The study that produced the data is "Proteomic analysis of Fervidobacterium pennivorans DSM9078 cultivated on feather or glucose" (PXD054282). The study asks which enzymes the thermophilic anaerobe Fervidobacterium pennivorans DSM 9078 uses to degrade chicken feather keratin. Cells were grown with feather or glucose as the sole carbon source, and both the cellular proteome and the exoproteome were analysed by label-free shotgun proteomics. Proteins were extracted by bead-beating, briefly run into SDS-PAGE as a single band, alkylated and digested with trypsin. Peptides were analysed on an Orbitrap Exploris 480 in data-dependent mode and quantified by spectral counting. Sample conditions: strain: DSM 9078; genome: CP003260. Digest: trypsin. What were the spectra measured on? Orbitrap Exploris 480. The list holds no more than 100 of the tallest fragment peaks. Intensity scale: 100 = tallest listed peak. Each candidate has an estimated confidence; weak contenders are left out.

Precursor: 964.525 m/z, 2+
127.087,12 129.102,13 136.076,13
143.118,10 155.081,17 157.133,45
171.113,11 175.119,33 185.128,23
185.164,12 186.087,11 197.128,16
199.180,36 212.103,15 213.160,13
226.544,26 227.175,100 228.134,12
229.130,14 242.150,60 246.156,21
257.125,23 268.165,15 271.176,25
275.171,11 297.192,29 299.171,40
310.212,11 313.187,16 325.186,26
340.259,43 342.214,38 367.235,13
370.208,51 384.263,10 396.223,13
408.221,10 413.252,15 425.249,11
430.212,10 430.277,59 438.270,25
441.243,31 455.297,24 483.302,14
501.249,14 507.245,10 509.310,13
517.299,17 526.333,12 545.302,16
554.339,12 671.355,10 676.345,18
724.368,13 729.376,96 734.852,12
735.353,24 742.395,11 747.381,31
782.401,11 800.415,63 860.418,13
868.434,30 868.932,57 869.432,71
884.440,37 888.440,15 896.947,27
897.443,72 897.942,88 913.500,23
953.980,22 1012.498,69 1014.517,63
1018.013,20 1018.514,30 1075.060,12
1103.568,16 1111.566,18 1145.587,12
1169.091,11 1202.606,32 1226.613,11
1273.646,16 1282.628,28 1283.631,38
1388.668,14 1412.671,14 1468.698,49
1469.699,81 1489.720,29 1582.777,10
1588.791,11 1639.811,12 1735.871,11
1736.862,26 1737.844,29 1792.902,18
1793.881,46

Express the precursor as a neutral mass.
With 1.00728 as the proton mass, (m/z − 1.00728) × 2 = 1927.035 Da.

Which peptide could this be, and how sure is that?
LLIVTDAGMTIAPDLEQK (prob. 0.99)

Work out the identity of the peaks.
mz,ion
129.102,y1-H2O+
199.180,a2+
227.175,b2+
275.171,y2+
340.259,b3+
517.299,y4+
729.376,y6+
782.401,y7-H2O+
800.415,y7+
913.500,y8+
1145.587,y10+
1202.606,y11+
1273.646,y12+
1388.668,y13+
1489.720,y14+
1588.791,y15+
Looks chimeric with: AIGAGLAMGIGAIGPGIGEGNVGAHAMDAIAR (3+, m/z 963.50): y1+ 175.119, b2+ 185.128, b3+ 242.150, y2+ 246.156, b4+ 313.187, b5+ 370.208, y4+ 430.277, y5+ 545.302, y6+ 676.345, b9+ 742.395, y7+ 747.381, y8+ 884.440, y10+ 1012.498, y11+ 1111.566, y13+ 1282.628, y15+ 1468.698